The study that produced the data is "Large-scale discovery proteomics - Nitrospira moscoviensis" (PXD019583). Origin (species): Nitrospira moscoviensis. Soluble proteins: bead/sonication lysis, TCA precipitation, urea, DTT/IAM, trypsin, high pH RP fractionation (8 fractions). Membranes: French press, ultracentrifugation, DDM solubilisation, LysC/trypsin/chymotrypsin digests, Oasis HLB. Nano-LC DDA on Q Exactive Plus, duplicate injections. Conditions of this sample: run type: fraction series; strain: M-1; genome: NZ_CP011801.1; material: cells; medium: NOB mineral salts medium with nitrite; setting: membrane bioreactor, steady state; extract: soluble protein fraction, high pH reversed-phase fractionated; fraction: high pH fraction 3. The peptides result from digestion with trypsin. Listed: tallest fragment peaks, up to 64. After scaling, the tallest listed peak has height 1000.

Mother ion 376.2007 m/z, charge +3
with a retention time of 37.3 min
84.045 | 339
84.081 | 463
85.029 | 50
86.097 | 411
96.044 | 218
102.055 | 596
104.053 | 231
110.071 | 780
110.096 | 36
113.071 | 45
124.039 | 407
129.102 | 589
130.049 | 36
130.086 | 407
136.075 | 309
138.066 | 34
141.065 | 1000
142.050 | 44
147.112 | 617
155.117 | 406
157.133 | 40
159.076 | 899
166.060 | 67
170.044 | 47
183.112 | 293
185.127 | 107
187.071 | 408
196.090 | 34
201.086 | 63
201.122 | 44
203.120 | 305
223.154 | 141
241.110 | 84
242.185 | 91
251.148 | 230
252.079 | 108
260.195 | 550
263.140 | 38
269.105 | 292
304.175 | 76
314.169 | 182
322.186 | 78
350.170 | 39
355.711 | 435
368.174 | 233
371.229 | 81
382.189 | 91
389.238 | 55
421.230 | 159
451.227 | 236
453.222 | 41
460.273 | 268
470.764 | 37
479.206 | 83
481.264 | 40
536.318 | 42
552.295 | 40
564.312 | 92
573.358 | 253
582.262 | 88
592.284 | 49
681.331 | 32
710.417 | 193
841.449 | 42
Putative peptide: GEVMHLAELK (0.99)
Modified residues: none; Elemental formula: C49H83N13O15S; Precursor mass error: -4.4 ppm; Share of listed intensity explained: 70%; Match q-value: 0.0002; Protein's organism: Nitrospira moscoviensis
Assigned peaks:
* 159.076 = a2
* 110.071 = Imm-H
* 147.112 = y1
* 102.055 = Imm-E
* 129.102 = y1-H2O
* 260.195 = y2
* 84.081 = Imm-K-NH3
* 355.711 = y6++
* 86.097 = Imm-L/I
* 187.071 = b2
* 130.086 = y1-NH3
* 84.045 = Imm-E-H2O
* 269.105 = int(MH)
* 460.273 = y4
* 573.358 = y5
* 451.227 = int(HLAE)
* 368.174 = int(VMH)
* 104.053 = Imm-M
* 251.148 = int(HL)
* 710.417 = y6
* 314.169 = int(LAE)
* 421.230 = y7++
* 223.154 = int(HL-CO)
* 185.127 = int(LA)
* 242.185 = y2-H2O
* 382.189 = int(MHL)
* 241.110 = int(MH-CO)
* 371.229 = y3-H2O
* 322.186 = int(HLA)
* 201.086 = int(AE)
* 389.238 = y3
* 841.449 = y7
* 453.222 = int(MHLA)
* 157.133 = int(LA-CO)
* 470.764 = y8++